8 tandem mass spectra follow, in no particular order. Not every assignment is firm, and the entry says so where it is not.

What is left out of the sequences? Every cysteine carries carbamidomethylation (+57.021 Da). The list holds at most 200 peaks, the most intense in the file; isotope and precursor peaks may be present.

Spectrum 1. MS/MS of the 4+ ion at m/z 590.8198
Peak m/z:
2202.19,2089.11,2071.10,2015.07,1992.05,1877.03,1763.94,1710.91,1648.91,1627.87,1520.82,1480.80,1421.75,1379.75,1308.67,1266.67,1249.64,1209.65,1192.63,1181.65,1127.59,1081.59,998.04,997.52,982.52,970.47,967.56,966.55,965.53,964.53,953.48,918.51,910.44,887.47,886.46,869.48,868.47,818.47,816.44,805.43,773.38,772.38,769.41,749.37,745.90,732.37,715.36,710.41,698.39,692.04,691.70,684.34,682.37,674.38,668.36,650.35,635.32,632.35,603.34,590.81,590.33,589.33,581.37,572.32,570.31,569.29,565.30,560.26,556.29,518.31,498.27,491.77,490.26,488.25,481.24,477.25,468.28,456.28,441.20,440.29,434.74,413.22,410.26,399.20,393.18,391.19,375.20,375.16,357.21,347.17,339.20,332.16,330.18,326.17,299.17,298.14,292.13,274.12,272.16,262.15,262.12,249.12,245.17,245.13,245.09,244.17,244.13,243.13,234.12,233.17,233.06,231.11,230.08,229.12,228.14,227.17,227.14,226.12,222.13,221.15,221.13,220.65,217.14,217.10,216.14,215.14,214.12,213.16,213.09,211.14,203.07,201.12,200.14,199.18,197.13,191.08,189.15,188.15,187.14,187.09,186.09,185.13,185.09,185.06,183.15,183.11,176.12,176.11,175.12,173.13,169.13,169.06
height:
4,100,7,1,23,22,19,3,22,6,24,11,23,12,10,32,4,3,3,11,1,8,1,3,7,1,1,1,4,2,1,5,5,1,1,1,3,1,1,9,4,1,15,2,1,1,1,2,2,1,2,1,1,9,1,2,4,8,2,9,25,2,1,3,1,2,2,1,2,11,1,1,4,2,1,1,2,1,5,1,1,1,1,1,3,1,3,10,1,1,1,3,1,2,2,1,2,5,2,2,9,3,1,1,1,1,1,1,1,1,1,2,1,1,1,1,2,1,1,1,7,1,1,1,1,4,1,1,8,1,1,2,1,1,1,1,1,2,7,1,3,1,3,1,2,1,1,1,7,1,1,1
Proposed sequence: SAIPDLDKVLELRPEFYQAR [0.99]
Elemental formula: C107H170N28O32
Calculated monoisotopic mass: 2359.2536 Da
Error: -1.5 ppm
Backbone bonds with an ion: 13 of 19
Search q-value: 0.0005
Organism: Nematostella vectensis
Order not fixed by the main ion series: S1-A2, L12-R13, P14-E15, F16-A19
Assigned peaks:
- 2089.11: y17+
- 1520.82: y12+
- 1421.75: y11+
- 1992.05: y16+
- 1877.03: y15+
- 1648.91: y13+
- 1763.94: y14+
- 1181.65: b11+
- 1308.67: y10+
- 213.09: int PD
- 2071.10: y17-H2O+
- 175.12: y1+
- 910.44: y7+
- 441.20: int PDLD
- 215.14: int LE-CO
- 2202.19: y18+
- 185.09: int PD-CO
- 292.13: int YQ
- 201.12: int DL-CO
- 326.17: int IPD
- 183.15: int IP-CO
- 272.16: b3+
- 569.29: int PDLDK
- 456.28: int LDKV
- 684.34: y5+
- 185.13: int AI
- 211.14: int IP
- 668.36: int PDLDKV
- 244.17: a3+
- 229.12: int DL
- 244.13: int DK
- 243.13: int LE
- 216.14: int LE-CO M+1
- 357.21: int LDK
- 213.16: int VL
- 176.12: y1+ M+1

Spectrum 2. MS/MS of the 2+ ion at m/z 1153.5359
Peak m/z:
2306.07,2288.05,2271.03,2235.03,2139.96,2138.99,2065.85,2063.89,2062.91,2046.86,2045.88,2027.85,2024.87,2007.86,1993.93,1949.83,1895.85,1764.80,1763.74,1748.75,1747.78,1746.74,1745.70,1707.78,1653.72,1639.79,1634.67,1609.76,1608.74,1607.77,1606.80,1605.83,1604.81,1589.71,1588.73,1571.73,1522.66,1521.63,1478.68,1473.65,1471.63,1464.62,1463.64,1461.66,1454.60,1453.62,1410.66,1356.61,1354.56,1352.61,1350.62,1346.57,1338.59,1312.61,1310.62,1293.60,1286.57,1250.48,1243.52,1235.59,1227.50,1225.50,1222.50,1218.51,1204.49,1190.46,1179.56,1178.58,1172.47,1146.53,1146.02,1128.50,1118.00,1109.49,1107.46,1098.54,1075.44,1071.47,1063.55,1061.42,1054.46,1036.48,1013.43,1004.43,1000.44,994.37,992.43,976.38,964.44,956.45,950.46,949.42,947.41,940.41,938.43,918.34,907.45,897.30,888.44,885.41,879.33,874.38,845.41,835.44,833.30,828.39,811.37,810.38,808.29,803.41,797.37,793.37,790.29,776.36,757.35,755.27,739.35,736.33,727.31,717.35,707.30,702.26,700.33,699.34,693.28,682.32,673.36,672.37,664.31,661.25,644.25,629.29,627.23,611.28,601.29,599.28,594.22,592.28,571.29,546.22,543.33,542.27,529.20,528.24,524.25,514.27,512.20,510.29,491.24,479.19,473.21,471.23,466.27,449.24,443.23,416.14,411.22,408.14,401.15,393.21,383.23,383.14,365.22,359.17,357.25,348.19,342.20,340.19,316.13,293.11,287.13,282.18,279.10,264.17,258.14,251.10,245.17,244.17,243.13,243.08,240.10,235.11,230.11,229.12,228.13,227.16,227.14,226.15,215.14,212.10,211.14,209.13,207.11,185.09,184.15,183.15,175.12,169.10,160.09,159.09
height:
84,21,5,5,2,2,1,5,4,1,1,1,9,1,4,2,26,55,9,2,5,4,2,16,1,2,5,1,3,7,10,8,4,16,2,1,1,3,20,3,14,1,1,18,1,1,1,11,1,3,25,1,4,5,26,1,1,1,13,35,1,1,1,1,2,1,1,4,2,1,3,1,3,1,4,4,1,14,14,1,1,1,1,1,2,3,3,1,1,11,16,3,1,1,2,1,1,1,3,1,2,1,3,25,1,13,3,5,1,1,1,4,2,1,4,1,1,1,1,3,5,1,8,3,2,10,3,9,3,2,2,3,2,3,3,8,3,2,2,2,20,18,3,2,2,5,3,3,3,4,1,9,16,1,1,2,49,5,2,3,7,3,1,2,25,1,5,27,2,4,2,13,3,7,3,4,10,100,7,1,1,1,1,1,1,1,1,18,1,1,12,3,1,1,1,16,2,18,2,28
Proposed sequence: APIEMGTQQDGDIDYEWLPK [0.99]
Elemental formula: C102H152N24O35S
Calculated monoisotopic mass: 2305.0573 Da
Error: -0.0 ppm
Backbone bonds with an ion: 18 of 19
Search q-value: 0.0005
Organism: Nematostella vectensis
Order not fixed by the main ion series: P19-K20
Assigned peaks:
- 244.17: y2+
- 2306.07: p+
- 1764.80: y15+
- 411.22: b4+
- 1235.59: y10+
- 159.09: imm(W)
- 340.19: int PIE
- 1895.85: y16+
- 1350.62: y11+
- 835.44: y6+
- 357.25: y3+
- 543.33: y4+
- 1478.68: y12+
- 1461.66: y12-NH3+
- 169.10: b2+
- 226.15: y2-H2O+
- 542.27: b5+
- 1589.71: y13-NH3+
- 950.46: y7+
- 183.15: int PI-CO
- 1707.78: y14+
- 1063.55: y8+
- 1071.47: b10+
- 1471.63: b14+
- 828.39: b8+
- 1243.52: b12+
- 282.18: b3+
- 211.14: int PI
- 1356.61: b13+
- 956.45: b9+
- 682.32: b7-H2O+
- 245.17: y2+ M+1
- 1763.74: b16+
- 2024.87: y17+
- 471.23: int PIEM
- 672.37: y5+
- 599.28: b6+
- 700.33: b7+
- 383.23: a4+
- 264.17: b3-H2O+
- 243.13: int IE
- 810.38: b8-H2O+
- 1747.78: y15-NH3+
- 408.14: int DYE
- 2235.03: y19+
- 2062.91: b18+
- 1338.59: b13-H2O+
- 293.11: int YE
- 251.10: int DY-CO
- 1178.58: y9+
- 479.19: int YEW
- 1118.00: y19++
- 629.29: int PIEMGT
- 811.37: b8-NH3+
- 594.22: int DYEW
- 393.21: b4-H2O+
- 279.10: int DY
- 1588.73: y13-H2O+
- 571.29: a6+
- 316.13: int EW
- 160.09: imm(W) M+1
- 938.43: b9-H2O+
- 287.13: int GTQ
- 524.25: b5-H2O+
- 592.28: int YEWL
- 1949.83: b17+
- 416.14: int QDGD
- 1054.46: b10-NH3+
- 2045.88: b18-NH3+
- 2046.86: b18-NH3+ M+1
- 212.10: int TQ-H2O
- 215.14: int IE-CO
- 1454.60: b14-NH3+
- 2007.86: y17-NH3+
- 229.12: int DI
- 1004.43: y17-NH3++
- 1128.50: b11+
- 230.11: int TQ
- 227.14: y2-NH3+
- 227.16: y2-H2O+ M+1
- 1453.62: b14-H2O+
- 184.15: int PI-CO M+1

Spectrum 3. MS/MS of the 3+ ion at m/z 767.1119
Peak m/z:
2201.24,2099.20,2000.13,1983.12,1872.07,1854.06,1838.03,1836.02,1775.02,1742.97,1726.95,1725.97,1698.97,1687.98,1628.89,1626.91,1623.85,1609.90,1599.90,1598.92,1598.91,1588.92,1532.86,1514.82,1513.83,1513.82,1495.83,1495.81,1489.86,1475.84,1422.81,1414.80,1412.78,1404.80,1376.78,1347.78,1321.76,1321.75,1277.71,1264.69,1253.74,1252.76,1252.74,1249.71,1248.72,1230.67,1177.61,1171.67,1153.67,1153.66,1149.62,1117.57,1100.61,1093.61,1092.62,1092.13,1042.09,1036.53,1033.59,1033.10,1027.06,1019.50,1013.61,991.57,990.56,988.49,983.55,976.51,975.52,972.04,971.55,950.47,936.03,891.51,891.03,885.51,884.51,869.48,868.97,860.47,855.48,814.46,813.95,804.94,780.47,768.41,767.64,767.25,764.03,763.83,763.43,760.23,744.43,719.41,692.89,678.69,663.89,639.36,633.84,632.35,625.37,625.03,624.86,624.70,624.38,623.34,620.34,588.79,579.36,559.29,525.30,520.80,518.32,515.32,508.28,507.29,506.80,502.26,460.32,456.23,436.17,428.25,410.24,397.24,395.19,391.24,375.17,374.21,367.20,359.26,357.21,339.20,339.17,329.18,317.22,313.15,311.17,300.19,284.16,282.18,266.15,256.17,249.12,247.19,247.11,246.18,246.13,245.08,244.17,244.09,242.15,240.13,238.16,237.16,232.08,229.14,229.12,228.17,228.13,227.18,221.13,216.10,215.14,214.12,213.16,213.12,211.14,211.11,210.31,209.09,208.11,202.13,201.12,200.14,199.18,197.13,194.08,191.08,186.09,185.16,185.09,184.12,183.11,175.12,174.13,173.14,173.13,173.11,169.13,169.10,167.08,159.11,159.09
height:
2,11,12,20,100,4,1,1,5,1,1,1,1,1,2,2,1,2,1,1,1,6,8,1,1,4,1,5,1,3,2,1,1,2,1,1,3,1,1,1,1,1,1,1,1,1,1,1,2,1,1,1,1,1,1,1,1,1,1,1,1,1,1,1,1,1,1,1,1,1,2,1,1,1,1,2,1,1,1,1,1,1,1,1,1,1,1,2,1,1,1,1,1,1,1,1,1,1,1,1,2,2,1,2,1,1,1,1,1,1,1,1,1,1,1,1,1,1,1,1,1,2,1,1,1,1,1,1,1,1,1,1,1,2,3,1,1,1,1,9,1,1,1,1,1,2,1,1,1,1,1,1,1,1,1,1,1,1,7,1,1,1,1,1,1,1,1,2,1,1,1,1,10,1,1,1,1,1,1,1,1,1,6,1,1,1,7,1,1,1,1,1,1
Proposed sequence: VTVQPSVLQVRPYIVCTLVK [0.90]
Elemental formula: C105H179N27O28S
Calculated monoisotopic mass: 2298.3134 Da
Error: +0.2 ppm
Backbone bonds with an ion: 15 of 19
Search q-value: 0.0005
Organism: Nematostella vectensis
Order not fixed by the main ion series: V1-T2, P12-I14, V19-K20
Assigned peaks:
- 1872.07: y16+
- 1983.12: y17-NH3+
- 2000.13: y17+
- 2099.20: y18+
- 201.12: b2+
- 282.18: b3-H2O+
- 173.13: a2+
- 228.13: int VQ
- 1588.92: y13+
- 183.11: b2-H2O+
- 1775.02: y15+
- 1854.06: y16-H2O+
- 1475.84: y12+
- 329.18: int TVQ
- 246.18: y2+
- 428.25: b4+
- 991.57: y17-H2O++
- 1092.62: y9+
- 1687.98: y14+
- 620.34: y5+
- 1347.78: y11+
- 313.15: int QPS
- 300.19: b3+
- 266.15: int PSV-H2O
- 719.41: y6+
- 229.14: int VQ M+1
- 202.13: b2+ M+1
- 624.86: y10++
- 184.12: b2-H2O+ M+1
- 311.17: int TVQ-H2O
- 185.09: int PS
- 397.24: int PSVL
- 410.24: b4-H2O+
- 284.16: int PSV
- 359.26: y3+
- 200.14: int VQ-CO
- 215.14: int TL
- 228.17: y2-H2O+
- 375.17: int CTL
- 460.32: y4+
- 174.13: a2+ M+1
- 167.08: int PS-H2O
- 624.38: int PSVLQV
- 525.30: b5+
- 374.21: int PYI
- 508.28: b5-NH3+
- 185.16: int VL-CO
- 1248.72: y10+
- 507.29: b5-H2O+
- 197.13: int TL-H2O
- 242.15: int LQ
- 247.19: y2+ M+1
- 213.16: int VL

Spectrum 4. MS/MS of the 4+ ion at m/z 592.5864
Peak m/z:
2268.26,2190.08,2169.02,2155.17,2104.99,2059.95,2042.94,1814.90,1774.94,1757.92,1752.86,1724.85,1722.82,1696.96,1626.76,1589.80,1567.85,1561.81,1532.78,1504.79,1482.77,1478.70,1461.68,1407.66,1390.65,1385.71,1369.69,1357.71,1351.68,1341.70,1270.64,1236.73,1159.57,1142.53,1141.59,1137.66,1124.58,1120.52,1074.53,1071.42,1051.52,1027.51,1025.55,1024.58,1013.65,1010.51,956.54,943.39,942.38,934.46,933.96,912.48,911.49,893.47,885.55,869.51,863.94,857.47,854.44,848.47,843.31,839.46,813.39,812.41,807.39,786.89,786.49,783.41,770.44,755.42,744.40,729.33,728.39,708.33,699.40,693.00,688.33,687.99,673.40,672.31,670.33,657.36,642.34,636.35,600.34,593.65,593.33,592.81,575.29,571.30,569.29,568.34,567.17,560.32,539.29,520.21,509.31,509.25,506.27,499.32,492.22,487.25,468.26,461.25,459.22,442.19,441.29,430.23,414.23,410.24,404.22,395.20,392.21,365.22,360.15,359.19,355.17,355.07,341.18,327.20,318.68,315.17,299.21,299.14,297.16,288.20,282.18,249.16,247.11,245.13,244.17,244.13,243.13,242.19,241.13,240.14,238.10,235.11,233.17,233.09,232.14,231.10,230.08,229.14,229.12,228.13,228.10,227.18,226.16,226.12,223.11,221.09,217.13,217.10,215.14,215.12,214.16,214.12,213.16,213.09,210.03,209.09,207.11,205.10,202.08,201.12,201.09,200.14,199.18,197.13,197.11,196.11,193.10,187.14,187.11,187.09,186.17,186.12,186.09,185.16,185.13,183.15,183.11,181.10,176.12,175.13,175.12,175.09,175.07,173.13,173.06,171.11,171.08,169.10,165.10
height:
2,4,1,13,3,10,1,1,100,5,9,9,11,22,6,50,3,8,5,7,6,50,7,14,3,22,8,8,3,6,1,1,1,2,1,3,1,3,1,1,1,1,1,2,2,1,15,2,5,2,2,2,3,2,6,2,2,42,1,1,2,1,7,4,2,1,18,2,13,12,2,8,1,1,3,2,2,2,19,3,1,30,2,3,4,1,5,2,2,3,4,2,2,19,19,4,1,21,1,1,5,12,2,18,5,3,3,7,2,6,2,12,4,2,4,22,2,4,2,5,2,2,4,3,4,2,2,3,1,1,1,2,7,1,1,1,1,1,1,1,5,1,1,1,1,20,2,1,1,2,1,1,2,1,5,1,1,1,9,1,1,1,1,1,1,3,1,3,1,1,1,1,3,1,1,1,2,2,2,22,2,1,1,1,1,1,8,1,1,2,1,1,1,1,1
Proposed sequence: VLSSANVPKDEVDKVILVGGATR [0.90]
Elemental formula: C103H179N29O34
Calculated monoisotopic mass: 2366.3169 Da
Error: -0.2 ppm
Backbone bonds with an ion: 11 of 22
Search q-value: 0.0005
Organism: Nematostella vectensis
Order not fixed by the main ion series: S3-V7, P8-D13, G20-T22
Assigned peaks:
- 1696.96: y16+
- 185.16: a2+
- 673.40: y7+
- 560.32: y6+
- 786.49: y8+
- 461.25: y5+
- 2155.17: y21+
- 213.16: b2+
- 175.12: y1+
- 885.55: y9+
- 1482.77: b14+
- 1013.65: y10+
- 186.17: a2+ M+1
- 404.22: y4+
- 282.18: b3-H2O+
- 2268.26: y22+
- 214.16: b2+ M+1
- 839.46: b16-NH3++
- 165.10: y3-H2O++
- 176.12: y1+ M+1

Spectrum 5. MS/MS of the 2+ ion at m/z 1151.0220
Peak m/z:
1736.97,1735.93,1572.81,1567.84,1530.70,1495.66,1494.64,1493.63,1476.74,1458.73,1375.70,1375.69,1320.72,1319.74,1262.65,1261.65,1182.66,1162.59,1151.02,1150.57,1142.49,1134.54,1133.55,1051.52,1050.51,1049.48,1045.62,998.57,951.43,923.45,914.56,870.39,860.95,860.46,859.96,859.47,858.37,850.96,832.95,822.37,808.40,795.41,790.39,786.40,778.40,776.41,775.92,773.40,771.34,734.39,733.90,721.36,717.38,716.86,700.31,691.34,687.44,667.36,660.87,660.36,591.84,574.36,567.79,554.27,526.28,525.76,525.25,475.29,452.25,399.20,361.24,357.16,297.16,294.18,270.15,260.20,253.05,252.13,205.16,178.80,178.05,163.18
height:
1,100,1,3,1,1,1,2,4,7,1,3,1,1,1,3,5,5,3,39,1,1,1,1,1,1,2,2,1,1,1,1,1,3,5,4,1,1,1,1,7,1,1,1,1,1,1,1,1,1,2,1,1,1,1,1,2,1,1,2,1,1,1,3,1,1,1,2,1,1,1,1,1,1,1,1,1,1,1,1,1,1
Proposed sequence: TSCTLHASNSVYGDPCVGTFK [0.60]
Assigned peaks:
- 808.40: y7+
- 1151.02: p++
- 1493.63: b14+
- 1494.64: b14+ M+1
- 700.31: b6+
- 771.34: b7+
- 452.25: y4+
- 1142.49: p-NH3++
- 1530.70: y14+
- 294.18: y2+
- 858.37: b8+
- 923.45: y8+
- 790.39: y7-H2O+

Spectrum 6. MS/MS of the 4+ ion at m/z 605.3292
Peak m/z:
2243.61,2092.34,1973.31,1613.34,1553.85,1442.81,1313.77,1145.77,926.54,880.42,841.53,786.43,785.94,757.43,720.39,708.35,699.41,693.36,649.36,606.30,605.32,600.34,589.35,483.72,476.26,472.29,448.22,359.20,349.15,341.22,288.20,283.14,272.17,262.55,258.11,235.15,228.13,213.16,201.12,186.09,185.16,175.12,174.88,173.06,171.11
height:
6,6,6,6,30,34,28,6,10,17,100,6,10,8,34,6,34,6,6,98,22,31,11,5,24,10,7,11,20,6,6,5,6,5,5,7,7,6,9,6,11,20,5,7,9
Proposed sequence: NAYVWTLQEGTWKPMLVILR [0.90]
Elemental formula: C114H176N28O28S
Calculated monoisotopic mass: 2417.2930 Da
Error: -2.2 ppm
Backbone bonds with an ion: 9 of 19
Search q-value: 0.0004
Organism: Nematostella vectensis
Order not fixed by the main ion series: N1-A2, W5-L7, G10-K13, P14-I18
Assigned peaks:
- 841.53: y7+
- 1442.81: y12+
- 1553.85: y13-NH3+
- 1313.77: y11+
- 175.12: y1+
- 349.15: b3+
- 185.16: int LV-CO
- 785.94: y13++
- 448.22: b4+
- 288.20: y2+
- 186.09: b2+
- 213.16: int LV
- 258.11: int QE

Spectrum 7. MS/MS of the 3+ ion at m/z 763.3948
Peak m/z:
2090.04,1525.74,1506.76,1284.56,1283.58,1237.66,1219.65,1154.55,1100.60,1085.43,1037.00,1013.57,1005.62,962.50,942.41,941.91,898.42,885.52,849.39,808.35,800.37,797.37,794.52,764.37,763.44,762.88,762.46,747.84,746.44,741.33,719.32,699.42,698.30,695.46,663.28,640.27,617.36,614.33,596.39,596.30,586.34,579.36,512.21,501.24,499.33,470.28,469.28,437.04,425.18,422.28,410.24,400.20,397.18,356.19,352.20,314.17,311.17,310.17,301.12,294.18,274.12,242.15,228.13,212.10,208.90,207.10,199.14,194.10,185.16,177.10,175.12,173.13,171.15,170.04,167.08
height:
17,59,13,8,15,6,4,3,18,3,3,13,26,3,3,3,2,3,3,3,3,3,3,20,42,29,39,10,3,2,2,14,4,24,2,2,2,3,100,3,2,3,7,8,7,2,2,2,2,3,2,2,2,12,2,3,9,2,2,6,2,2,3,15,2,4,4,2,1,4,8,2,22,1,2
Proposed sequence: VVDQGFNHQEEPNVVPPVKR [0.90]
Elemental formula: C101H158N30O31
Calculated monoisotopic mass: 2287.1709 Da
Error: -3.6 ppm
Backbone bonds with an ion: 8 of 19
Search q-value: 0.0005
Organism: Nematostella vectensis
Order not fixed by the main ion series: Q4-E11, P12-N13, P17-K19
Assigned peaks:
- 596.39: y5+
- 1005.62: y9+
- 695.46: y6+
- 171.15: a2+
- 2090.04: y18+
- 1283.58: b11+
- 212.10: int PN
- 747.84: b13++
- 311.17: int PNV
- 175.12: y1+
- 499.33: y4+
- 294.18: int VPP
- 199.14: b2+
- 794.52: y7+
- 797.37: b14++
- 422.28: int PPVK
- 314.17: b3+
- 1037.00: y18-NH3++
- 579.36: y5-NH3+
- 410.24: int PNVV

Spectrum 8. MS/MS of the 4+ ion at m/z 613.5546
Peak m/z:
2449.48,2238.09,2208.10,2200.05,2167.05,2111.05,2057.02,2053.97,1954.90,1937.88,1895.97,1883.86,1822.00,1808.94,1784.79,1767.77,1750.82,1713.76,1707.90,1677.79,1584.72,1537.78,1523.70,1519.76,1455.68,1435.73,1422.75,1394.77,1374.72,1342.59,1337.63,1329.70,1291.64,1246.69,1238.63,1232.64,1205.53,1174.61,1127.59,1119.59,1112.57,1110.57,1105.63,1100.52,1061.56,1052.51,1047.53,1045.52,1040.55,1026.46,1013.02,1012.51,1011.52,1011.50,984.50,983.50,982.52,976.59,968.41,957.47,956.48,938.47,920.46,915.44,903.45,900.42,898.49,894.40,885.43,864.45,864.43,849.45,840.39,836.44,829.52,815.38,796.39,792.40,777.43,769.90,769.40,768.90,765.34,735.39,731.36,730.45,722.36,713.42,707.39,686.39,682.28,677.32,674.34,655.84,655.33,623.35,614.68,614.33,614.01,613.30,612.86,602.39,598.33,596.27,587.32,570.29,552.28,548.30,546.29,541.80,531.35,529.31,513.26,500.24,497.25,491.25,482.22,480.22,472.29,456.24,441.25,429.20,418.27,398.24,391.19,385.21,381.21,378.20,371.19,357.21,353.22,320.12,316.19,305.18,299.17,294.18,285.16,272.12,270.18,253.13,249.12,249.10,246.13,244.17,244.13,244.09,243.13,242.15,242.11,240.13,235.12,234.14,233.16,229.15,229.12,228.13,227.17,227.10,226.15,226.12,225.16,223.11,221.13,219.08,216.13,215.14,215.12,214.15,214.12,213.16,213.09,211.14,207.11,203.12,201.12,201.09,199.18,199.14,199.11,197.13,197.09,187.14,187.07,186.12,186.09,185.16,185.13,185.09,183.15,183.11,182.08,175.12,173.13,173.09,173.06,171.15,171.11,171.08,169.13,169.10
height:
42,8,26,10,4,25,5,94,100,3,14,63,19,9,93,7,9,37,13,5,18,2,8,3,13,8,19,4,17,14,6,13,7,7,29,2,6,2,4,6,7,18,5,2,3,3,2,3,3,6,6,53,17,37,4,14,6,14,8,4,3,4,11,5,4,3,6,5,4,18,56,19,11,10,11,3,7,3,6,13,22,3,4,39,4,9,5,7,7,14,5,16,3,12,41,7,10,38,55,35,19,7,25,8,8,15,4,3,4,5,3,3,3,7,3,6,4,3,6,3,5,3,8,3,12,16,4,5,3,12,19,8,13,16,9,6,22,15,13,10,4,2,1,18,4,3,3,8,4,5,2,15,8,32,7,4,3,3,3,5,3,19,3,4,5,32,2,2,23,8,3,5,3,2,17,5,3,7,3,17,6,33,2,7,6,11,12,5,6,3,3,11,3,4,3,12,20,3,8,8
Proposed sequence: VNAIVAVAEELHRENYHDSER [0.99]
Elemental formula: C104H163N33O36
Calculated monoisotopic mass: 2450.1938 Da
Error: -1.9 ppm
Backbone bonds with an ion: 14 of 20
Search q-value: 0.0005
Organism: Nematostella vectensis
Order not fixed by the main ion series: V1-N2, R13-Y16, H17-D18, S19-E20
Assigned peaks:
- 1954.90: y16+
- 2053.97: y17+
- 1784.79: y14+
- 1883.86: y15+
- 1713.76: y13+
- 214.12: b2+
- 285.16: b3+
- 1584.72: y12+
- 1342.59: y10+
- 270.18: int VAV
- 1455.68: y11+
- 391.19: y3+
- 175.12: y1+
- 1808.94: b16+
- 299.17: int NAI
- 242.15: int AVA
- 2238.09: y19+
- 186.12: a2+
- 1767.77: y14-NH3+
- 1246.69: b12+
- 197.09: b2-NH3+
- 1205.53: y9+
- 2167.05: y18+
- 381.21: b4-NH3+
- 398.24: b4+
- 429.20: int VAEE
- 1937.88: y16-NH3+
- 215.12: b2+ M+1

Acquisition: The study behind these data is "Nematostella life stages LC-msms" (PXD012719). The sample derives from Nematostella vectensis. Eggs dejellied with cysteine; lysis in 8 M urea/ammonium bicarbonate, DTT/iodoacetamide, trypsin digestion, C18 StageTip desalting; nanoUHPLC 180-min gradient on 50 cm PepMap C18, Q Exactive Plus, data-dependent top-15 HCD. Digestion of the proteins employed trypsin. The software merged each recognised isotope cluster into one peak at charge 1.